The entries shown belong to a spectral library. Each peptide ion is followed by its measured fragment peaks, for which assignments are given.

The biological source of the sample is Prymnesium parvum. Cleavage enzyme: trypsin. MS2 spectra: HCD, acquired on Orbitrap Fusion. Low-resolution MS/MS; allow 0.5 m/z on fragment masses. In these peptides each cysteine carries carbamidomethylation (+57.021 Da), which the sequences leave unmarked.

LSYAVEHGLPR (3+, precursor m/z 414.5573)
120.17; 20%,
129.13; 21%,
136.15; 100% immonium Y,
143.17; 27%,
147.18; 15%,
157.20; 33% y1-H2O,
158.06; 14%,
171.08; 15%,
173.17; 30% a2,
175.15; 33% y1,
183.17; 23% b2-H2O,
185.20; 67%,
201.16; 24% b2,
207.11; 30%,
213.13; 14%,
214.11; 15%,
223.11; 79%,
235.12; 26%,
251.10; 34%,
255.17; 19% y2-NH3,
272.20; 34% y2,
276.13; 14%,
289.24; 15%,
290.21; 37% y5++,
322.19; 30%,
356.24; 23%,
389.28; 13%,
439.76; 13% y8++,
442.28; 68% y4,
485.33; 18%,
486.25; 25%,
517.29; 25%,
579.34; 63% y5,
615.39; 28%,
644.23; 13%,
708.36; 62% y6,
714.47; 30%,
715.39; 19%,
807.50; 38% y7,
878.59; 38% y8
Confidence: secure

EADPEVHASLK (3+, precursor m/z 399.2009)
110.12; 50% immonium H,
111.01; 12%,
120.11; 36%,
127.06; 16%,
129.14; 69% y1-H2O,
130.08; 48%,
131.14; 17%,
136.20; 17%,
141.12; 11%,
147.17; 58% y1,
155.11; 100%,
158.09; 11%,
159.08; 17%,
173.13; 42% a2,
175.15; 40%,
180.11; 11%,
183.11; 45% b2-H2O,
185.09; 33%,
187.08; 28%,
199.15; 36%,
209.12; 28%,
213.09; 16%,
225.17; 20%,
227.15; 42%,
237.07; 18%,
260.16; 22% y2,
274.19; 14%,
278.18; 14% y5++,
296.10; 11%,
347.12; 18% y3,
395.20; 16% b4-H2O,
403.20; 11%,
418.27; 27% y4,
440.80; 25% y8++,
537.25; 16%,
555.36; 37% y5,
556.31; 23%,
654.42; 24% y6,
684.35; 11%,
783.46; 29% y7
Confidence: secure